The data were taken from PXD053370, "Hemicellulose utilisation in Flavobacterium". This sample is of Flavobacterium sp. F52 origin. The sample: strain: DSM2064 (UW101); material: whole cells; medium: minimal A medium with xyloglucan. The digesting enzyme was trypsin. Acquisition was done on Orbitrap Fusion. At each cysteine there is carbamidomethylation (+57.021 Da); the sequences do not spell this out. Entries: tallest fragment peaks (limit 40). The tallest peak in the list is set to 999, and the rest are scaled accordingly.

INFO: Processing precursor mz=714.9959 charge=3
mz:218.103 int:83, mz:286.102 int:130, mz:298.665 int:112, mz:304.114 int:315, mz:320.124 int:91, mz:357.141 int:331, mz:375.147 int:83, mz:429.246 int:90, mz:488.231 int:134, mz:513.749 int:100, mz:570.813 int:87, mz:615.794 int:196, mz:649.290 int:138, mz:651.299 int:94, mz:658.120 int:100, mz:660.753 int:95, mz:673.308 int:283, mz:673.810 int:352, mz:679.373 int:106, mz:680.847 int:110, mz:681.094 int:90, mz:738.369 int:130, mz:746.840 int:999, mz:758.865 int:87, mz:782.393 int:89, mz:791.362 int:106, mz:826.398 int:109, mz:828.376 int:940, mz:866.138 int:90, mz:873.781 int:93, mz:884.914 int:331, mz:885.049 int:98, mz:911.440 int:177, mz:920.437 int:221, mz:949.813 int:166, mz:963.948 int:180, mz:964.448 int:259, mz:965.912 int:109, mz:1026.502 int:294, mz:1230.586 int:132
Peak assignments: b3-H2O = 286.102, y5++ = 298.665, b3 = 304.114, FDG internal = 320.124, b4-H2O = 357.141, b4 = 375.147, b5 = 488.231, y9++ = 513.749, y11++ = 615.794, b6 = 651.299, y12++ = 673.308, y12++ isotope = 673.810, y13++ = 746.840, y14++ = 828.376, y15++ = 884.914, y16-H2O++ = 911.440, y16++ = 920.437, y17++ = 963.948, y17++ isotope = 964.448, y9 = 1026.502, y11 = 1230.586
Best hit: SESALYFDGFTVDDHGNIR
Certainty: 99%
Alternative assignments: nothing close
Mass error: +0.2 ppm
Share of listed intensity explained: 74%
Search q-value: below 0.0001
Observed mass: 2141.966 Da